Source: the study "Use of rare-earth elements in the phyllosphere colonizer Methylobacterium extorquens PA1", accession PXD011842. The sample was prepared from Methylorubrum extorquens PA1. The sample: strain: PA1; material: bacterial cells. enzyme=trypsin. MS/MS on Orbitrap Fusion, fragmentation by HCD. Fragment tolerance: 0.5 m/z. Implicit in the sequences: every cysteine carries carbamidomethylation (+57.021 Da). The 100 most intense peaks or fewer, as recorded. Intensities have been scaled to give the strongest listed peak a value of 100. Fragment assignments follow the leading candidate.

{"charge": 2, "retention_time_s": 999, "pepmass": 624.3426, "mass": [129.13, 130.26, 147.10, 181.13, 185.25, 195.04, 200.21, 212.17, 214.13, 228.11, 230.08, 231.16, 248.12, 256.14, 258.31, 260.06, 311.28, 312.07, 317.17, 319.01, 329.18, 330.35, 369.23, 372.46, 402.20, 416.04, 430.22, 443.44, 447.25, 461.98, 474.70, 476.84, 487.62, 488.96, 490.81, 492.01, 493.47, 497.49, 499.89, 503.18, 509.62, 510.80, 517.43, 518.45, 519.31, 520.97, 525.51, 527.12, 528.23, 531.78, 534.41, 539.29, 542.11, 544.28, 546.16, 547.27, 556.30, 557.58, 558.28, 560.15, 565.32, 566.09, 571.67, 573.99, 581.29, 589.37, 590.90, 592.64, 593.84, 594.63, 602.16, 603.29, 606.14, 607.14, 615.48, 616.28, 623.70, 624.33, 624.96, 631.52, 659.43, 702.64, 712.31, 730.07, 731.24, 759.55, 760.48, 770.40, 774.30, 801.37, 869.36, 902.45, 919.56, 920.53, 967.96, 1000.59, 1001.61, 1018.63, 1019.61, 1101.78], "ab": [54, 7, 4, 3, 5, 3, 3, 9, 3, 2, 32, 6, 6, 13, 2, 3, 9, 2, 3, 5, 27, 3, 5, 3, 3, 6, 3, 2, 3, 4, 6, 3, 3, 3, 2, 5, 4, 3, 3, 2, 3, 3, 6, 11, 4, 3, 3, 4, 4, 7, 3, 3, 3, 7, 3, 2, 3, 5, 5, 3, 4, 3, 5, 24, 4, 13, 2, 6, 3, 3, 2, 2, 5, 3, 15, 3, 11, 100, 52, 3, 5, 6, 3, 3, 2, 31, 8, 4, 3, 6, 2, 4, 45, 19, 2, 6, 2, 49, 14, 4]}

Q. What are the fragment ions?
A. y1 (147.10) | y2 (248.12) | y4 (447.25) | y5 (518.45) | y6 (589.37) | y8 (759.55) | y9 (919.56) | y10 (1018.63) | y11^2 (573.99) | b2 (230.08) | b3 (329.18) | b6 (659.43) | b8 (801.37) | b10 (1000.59) | b11 (1101.78) | y1-H2O (129.13) | b2-H2O (212.17) | b3-H2O (311.28) | parent-H2O^2 (615.48) | y5+i (519.31) | y8+i (760.48) | y9+i (920.53) | y10+i (1019.61)

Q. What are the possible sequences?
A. TKVCGIAAQATK
Certainty: near certain